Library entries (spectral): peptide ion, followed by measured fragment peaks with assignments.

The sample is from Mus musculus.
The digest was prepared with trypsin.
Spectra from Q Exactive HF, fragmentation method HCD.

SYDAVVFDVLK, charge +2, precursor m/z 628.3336
<pre>
110.071 30%
120.081 21% "imm(F)"
129.102 15% "y1-H2O"
130.086 11% "y1-NH3"
136.076 18% "imm(Y)"
147.113 20% "y1"
156.077 14%
173.128 7%
183.149 14%
197.128 6%
201.123 10%
211.144 6%
223.108 100% "a2"
251.102 20% "b2"
260.197 7% "y2"
267.108 10%
286.141 11% "internal DAV"
301.306 13%
301.349 9%
359.264 7% "y3"
362.171 13% "internal VFD"
366.130 28% "b3"
437.165 12% "b4"
461.239 10% "internal VVFD"
474.288 6% "y4"
496.767 6%
572.253 9%
621.030 6%
621.362 15% "y5"
647.301 6%
720.427 23% "y6"
783.375 13%
819.495 12% "y7"
831.489 8%
856.542 9%
890.529 13% "y8"
896.458 9%
928.539 7%
1005.563 22% "y9"
1044.576 8%
</pre>
How sure: 99%